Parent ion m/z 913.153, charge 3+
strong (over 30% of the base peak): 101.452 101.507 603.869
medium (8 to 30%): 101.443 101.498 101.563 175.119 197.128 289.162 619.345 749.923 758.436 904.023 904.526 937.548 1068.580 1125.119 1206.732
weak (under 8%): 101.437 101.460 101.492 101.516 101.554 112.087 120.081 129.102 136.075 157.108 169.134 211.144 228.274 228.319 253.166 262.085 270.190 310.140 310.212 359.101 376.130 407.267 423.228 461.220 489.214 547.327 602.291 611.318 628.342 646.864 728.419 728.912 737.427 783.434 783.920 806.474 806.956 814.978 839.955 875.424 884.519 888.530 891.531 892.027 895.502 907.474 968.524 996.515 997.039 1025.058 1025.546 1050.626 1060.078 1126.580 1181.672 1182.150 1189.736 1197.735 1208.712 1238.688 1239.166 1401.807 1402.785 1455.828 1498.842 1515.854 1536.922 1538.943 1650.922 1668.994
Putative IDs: {"M[+15.9949]NNLLSIEQLTGDEIRDLLALGHR": "probable, 90%"}
Modified residues: oxidation on M1; Molecular formula: C116H197N35O39S; Matched intensity: 13%; Bonds covered: 11 of 23; Protein: Ornithine carbamoyltransferase (arcB, B2UML6); Protein positions: 1-24; Taxon: Akkermansia muciniphila; Neutral mass: 2736.437 Da
Fragment annotation:
- 1068.58: y19++
- 1125.12: y20++
- 175.12: y1+
- 489.21: b4+
- 968.52: y17++
- 376.13: b3+
- 262.09: b2+
- 1025.06: y18++
- 1181.67: y21++
- 1238.69: y22++
- 907.47: precursor-NH3+++
- 783.43: y14++
- 646.86: y11++
- 461.22: a4+
- 1060.08: y19-NH3++
- 157.11: y1-H2O+
- 602.29: b5+
- 839.96: y15++
- 112.09: imm R-NH3
- 359.10: b3-NH3+
- 1050.63: y9+

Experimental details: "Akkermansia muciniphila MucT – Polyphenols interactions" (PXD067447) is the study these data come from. Origin (species): Akkermansia muciniphila ATCC BAA-835. The sample: strain: MucT (ATCC BAA-835); material: cells; medium: basal medium; treatment: vehicle control; time: 12 h. Protease for the digest: trypsin. The fragmentation method was HCD, and the measurements were made on Orbitrap Exploris 480.